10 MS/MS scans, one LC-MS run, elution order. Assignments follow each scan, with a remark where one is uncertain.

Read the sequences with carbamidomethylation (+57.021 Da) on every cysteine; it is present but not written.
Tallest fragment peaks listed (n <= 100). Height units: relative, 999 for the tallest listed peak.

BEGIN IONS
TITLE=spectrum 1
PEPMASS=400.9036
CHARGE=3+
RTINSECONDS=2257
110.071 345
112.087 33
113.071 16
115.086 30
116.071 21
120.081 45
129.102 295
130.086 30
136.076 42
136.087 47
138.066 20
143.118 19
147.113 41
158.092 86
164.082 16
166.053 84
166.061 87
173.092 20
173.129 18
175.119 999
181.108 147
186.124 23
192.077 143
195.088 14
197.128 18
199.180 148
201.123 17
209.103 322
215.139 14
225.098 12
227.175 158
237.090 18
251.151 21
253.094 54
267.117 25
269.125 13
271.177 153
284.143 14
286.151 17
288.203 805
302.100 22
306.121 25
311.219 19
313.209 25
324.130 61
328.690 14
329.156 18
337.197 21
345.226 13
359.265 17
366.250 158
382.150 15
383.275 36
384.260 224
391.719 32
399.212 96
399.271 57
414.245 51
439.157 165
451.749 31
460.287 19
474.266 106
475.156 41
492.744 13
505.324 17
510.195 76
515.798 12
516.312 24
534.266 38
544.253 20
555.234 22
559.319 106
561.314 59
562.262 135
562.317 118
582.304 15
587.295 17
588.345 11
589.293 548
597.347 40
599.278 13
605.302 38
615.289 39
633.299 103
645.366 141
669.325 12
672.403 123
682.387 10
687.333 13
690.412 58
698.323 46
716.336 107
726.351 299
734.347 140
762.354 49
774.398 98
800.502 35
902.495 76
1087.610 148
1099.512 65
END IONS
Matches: {"IGKKEEDIIR": 0.98}
Modifications: none
Elemental formula: C52H93N15O17
Monoisotopic mass: 1199.6874 Da
Precursor mass error: +1.3 ppm
Fragment matches:
imm. R-NH3 112.09
a(2) 143.12
y(1)-NH3 158.09
y(1) 175.12
y(2)-NH3 271.18
y(2) 288.20
y(3)-H2O 383.28
y(3)-NH3 384.26
y(7)^2+ 451.75
y(8)^2+ 515.80
y(4) 516.31
y(6) 774.40
y(7) 902.50
y(9) 1087.61

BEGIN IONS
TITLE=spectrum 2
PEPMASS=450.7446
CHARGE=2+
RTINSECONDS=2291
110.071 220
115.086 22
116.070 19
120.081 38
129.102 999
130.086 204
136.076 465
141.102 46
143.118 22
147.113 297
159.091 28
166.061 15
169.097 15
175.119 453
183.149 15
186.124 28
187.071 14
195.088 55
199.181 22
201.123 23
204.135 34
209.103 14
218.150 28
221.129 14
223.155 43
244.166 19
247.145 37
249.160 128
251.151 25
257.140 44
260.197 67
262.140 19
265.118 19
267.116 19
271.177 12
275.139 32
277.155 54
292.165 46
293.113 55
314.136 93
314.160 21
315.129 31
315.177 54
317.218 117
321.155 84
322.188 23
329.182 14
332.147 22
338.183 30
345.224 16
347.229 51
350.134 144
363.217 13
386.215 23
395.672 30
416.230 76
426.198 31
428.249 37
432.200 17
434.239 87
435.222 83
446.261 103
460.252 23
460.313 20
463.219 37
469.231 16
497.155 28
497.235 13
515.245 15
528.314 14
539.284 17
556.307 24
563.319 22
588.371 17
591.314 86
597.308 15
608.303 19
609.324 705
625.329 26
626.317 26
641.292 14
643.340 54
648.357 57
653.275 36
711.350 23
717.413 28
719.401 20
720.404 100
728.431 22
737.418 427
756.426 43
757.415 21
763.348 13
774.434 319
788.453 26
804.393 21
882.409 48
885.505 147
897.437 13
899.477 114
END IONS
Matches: {"YKYEGIK": 0.98}
Modifications: none
Elemental formula: C43H65N9O12
Monoisotopic mass: 899.4753 Da
Precursor mass error: -0.7 ppm
Fragment matches:
y(1)-H2O 129.10
y(1)-NH3 130.09
imm. Y 136.08
y(1) 147.11
y(2) 260.20
b(2)-NH3 275.14
b(2) 292.17
y(3) 317.22
internal YEG 350.13
y(4)-H2O 428.25
y(4) 446.26
internal YEGI 463.22
y(5)-H2O 591.31
y(5) 609.32
b(5) 641.29
y(6)-H2O 719.40
y(6) 737.42

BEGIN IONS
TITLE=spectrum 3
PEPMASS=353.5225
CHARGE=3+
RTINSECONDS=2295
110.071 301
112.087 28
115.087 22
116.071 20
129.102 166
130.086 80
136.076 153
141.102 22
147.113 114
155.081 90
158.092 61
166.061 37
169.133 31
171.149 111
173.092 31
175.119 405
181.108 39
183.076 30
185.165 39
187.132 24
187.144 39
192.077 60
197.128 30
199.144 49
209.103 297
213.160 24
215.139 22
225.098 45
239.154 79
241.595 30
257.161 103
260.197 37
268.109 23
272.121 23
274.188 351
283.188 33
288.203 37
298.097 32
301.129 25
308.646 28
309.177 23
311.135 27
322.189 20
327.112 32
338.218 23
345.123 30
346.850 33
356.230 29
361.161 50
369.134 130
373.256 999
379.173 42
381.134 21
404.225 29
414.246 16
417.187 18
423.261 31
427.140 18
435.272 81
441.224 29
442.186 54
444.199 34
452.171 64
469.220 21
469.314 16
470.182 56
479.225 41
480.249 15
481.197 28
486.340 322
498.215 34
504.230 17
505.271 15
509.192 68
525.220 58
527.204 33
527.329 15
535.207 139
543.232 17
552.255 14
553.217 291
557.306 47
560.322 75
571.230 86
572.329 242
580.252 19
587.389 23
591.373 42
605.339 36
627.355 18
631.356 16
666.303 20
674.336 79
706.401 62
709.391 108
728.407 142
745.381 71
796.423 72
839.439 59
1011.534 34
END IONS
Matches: {"VYSHHIFR": 0.99}
Modifications: none
Elemental formula: C50H71N15O11
Monoisotopic mass: 1057.5457 Da
Precursor mass error: -0.1 ppm
Fragment matches:
imm. H 110.07
imm. R-NH3 112.09
imm. Y 136.08
y(1)-NH3 158.09
y(1) 175.12
y(2) 322.19
y(3) 435.27
b(4)-H2O 469.22
y(7)^2+ 480.25
y(4) 572.33
y(5) 709.39
y(6) 796.42

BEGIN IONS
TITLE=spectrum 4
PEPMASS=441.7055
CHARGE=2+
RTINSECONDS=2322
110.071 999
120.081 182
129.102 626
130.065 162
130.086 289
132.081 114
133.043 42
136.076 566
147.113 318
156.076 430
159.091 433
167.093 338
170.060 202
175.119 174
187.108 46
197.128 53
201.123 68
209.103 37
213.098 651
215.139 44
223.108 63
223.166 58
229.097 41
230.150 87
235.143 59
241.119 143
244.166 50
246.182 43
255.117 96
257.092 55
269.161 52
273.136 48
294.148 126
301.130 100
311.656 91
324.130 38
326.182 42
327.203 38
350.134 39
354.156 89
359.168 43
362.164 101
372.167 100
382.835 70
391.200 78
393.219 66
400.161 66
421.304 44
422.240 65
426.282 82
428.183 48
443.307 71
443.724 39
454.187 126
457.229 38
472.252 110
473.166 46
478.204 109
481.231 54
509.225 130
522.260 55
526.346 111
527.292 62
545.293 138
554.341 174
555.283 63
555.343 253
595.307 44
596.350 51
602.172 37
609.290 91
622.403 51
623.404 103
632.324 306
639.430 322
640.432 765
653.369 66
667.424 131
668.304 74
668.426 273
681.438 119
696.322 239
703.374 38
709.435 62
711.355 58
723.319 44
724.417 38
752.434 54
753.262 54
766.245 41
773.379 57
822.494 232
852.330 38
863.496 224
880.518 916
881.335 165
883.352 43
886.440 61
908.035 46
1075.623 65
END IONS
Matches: {"WSSEVM(+15.99)K": 0.90}
Modifications: oxidation on M6
Elemental formula: C38H59N9O13S
Monoisotopic mass: 881.3953 Da
Precursor mass error: +1.3 ppm
Fragment matches:
y(1)-H2O 129.10
y(1)-NH3 130.09
y(1) 147.11
imm. W 159.09
y(2)-CH4SO 230.15
y(2) 294.15
y(3) 393.22
y(4) 522.26
y(5)-CH4SO 545.29
y(5) 609.29
y(6)-CH4SO 632.32
y(6) 696.32

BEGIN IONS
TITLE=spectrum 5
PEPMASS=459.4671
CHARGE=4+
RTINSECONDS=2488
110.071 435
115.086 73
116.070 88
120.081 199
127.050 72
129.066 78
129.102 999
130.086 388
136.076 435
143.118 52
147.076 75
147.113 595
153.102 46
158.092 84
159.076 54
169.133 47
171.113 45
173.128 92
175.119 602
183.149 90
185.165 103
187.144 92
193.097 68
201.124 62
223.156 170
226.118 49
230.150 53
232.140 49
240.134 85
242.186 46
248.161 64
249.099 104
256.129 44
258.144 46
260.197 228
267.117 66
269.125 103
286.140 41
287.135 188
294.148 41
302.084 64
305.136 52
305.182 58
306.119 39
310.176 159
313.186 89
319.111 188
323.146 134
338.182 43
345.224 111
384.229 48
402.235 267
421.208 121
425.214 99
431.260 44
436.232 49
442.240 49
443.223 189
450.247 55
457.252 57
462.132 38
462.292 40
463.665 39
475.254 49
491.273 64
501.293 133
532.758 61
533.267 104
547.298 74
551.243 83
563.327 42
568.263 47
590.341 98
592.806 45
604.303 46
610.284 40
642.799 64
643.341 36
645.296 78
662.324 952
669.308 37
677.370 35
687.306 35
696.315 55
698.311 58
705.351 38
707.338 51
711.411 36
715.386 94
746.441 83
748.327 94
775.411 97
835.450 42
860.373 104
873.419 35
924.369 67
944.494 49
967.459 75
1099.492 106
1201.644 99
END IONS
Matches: {"GQHIMEKPMNTEEYK": 0.98}
Modifications: none
Elemental formula: C78H123N21O26S2
Monoisotopic mass: 1833.8390 Da
Precursor mass error: +0.2 ppm
Fragment matches:
imm. H 110.07
y(1)-H2O 129.10
y(1)-NH3 130.09
imm. Y 136.08
y(2)-NH3^2+ 147.08
y(1) 147.11
a(2) 158.09
b(3)-H2O 305.14
b(3)-NH3 306.12
y(2) 310.18
b(3) 323.15
y(3)-H2O 421.21
b(4) 436.23
y(4) 568.26
y(5) 669.31
b(6) 696.32

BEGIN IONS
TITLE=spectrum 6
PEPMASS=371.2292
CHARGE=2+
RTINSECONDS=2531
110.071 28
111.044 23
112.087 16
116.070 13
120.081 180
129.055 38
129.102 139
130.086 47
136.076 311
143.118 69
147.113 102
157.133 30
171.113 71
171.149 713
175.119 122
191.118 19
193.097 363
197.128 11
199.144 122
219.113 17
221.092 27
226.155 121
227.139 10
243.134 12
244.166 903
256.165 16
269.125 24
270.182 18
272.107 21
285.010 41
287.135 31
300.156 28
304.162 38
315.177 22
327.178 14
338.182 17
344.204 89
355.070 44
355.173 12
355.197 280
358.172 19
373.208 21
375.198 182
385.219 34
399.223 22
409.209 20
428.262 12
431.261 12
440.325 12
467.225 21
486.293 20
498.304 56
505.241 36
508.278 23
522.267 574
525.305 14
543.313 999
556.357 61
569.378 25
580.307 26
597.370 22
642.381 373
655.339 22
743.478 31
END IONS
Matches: {"VVGIEPK": 0.98}
Modifications: none
Elemental formula: C34H60N8O10
Monoisotopic mass: 740.4432 Da
Precursor mass error: +0.8 ppm
Fragment matches:
y(1)-H2O 129.10
y(1)-NH3 130.09
internal GI-CO 143.12
y(1) 147.11
internal GI 171.11
a(2) 171.15
b(2) 199.14
y(2)-H2O 226.16
y(2)-NH3 227.14
internal IE 243.13
y(2) 244.17
b(3) 256.17
internal VGI 270.18
internal GIE 300.16
y(3)-H2O 355.20
y(3) 373.21
internal VGIE 399.22
y(4) 486.29
y(5)-H2O 525.31
y(5) 543.31
y(6) 642.38

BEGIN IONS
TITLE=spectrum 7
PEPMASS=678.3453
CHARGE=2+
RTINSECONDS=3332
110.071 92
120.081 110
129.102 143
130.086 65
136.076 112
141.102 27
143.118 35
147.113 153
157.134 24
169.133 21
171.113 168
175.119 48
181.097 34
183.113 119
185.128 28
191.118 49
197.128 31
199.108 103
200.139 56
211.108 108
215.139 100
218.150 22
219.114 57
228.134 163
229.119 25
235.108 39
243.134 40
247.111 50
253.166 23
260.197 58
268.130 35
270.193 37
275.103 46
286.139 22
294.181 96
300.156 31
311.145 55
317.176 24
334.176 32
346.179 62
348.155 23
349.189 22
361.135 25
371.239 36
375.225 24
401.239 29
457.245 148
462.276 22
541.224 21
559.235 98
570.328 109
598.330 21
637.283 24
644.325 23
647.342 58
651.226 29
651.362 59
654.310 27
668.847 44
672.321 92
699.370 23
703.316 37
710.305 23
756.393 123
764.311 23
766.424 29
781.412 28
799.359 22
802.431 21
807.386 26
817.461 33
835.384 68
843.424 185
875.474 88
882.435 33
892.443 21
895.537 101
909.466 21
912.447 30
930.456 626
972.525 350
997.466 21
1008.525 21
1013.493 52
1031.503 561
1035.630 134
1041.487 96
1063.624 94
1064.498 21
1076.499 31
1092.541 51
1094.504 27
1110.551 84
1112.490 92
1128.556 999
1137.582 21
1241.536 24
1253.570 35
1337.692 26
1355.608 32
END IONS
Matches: {"LNPTSSGEIYFK": 0.99}
Modifications: none
Elemental formula: C62H94N14O20
Monoisotopic mass: 1354.6769 Da
Precursor mass error: -0.6 ppm
Fragment matches:
imm. F 120.08
y(1)-H2O 129.10
y(1)-NH3 130.09
imm. Y 136.08
y(1) 147.11
internal PT-CO 171.11
internal PT-H2O 181.10
internal PT 199.11
a(2) 200.14
b(2)-NH3 211.11
internal EI-CO 215.14
b(2) 228.13
internal EI 243.13
internal PTS-H2O 268.13
internal PTS 286.14
y(2) 294.18
internal GEI 300.16
internal SSGE 361.14
y(3) 457.25
internal PTSSGE 559.24
y(4) 570.33
y(5) 699.37
y(6) 756.39
y(7) 843.42
y(8)-H2O 912.45
y(8) 930.46
y(9)-H2O 1013.49
y(9) 1031.50
y(10)-H2O 1110.55
y(10) 1128.56

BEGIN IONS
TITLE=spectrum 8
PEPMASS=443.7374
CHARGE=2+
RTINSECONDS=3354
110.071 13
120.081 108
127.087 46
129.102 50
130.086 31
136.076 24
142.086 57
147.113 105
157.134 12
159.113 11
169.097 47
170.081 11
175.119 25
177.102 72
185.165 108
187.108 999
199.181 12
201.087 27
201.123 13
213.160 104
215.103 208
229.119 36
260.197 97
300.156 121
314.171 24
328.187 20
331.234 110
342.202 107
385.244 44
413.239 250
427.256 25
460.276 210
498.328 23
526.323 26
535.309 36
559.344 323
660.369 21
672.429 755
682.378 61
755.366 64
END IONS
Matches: {"GFFSSTIK": 0.80}
Fragment matches:
imm. F 120.08
y(1)-H2O 129.10
y(1)-NH3 130.09
y(1) 147.11
a(2) 177.10
y(2) 260.20
y(5) 535.31
y(6) 682.38

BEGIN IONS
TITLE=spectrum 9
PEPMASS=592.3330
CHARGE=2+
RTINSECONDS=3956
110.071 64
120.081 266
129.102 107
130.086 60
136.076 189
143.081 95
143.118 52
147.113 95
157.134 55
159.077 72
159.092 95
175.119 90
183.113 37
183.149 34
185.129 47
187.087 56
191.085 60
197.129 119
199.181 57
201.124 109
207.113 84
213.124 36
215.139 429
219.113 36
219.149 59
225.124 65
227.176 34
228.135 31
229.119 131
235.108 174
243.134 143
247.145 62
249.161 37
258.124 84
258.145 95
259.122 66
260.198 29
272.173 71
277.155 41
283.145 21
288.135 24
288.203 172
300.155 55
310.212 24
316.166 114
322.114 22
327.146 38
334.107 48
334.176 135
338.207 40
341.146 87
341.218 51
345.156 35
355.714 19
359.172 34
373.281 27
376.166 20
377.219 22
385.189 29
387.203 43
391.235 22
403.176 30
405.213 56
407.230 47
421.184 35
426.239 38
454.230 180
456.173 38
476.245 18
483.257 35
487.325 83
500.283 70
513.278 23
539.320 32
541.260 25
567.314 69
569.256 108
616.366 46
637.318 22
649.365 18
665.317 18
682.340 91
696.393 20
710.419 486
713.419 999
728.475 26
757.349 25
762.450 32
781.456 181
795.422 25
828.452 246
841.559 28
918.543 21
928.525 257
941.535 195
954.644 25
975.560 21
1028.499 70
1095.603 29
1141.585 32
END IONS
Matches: {"ELLDPENLIK": 0.99}
Modifications: none
Elemental formula: C53H90N12O18
Monoisotopic mass: 1182.6496 Da
Precursor mass error: +1.6 ppm
Fragment matches:
y(1)-H2O 129.10
y(1)-NH3 130.09
y(1) 147.11
a(2) 215.14
b(2)-H2O 225.12
b(2) 243.13
y(2) 260.20
b(3)-H2O 338.21
internal PEN 341.15
internal NLI 341.22
y(3) 373.28
internal PENL 454.23
internal DPEN 456.17
y(4) 487.33
internal PENLI 567.31
y(5) 616.37
y(6)-NH3 696.39
y(6) 713.42
y(7) 828.45
y(8) 941.54

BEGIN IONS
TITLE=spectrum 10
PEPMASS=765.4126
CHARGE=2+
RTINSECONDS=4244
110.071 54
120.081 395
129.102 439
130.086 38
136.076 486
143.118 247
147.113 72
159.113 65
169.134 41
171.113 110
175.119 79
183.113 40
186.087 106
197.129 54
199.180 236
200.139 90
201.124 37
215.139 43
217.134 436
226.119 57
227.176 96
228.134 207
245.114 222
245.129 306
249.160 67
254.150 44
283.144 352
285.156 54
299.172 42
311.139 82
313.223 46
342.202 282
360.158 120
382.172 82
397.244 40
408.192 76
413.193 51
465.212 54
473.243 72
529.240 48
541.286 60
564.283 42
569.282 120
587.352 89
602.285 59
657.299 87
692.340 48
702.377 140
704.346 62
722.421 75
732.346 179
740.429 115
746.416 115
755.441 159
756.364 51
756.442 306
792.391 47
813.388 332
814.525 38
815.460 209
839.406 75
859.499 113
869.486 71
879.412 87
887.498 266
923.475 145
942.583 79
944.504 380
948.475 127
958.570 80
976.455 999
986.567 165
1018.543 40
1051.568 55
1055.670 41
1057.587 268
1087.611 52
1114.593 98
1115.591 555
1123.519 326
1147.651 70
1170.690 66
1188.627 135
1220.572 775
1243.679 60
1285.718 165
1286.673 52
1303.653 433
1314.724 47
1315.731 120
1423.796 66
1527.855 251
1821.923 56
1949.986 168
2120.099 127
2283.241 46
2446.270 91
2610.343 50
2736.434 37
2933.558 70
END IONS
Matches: {"ILDMLEIDNNLVK": 0.98}
Modifications: none
Elemental formula: C67H116N16O22S
Monoisotopic mass: 1528.8171 Da
Precursor mass error: -4.2 ppm
Fragment matches:
y(1)-H2O 129.10
y(1)-NH3 130.09
y(1) 147.11
a(2) 199.18
b(2) 227.18
b(3) 342.20
b(4) 473.24
y(5) 587.35
y(6) 702.38
y(7) 815.46
y(8) 944.50
y(9) 1057.59
y(10) 1188.63
y(11) 1303.65

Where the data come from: Proteins were subjected to digestion with trypsin. Acquisition instrument: Orbitrap Exploris 480.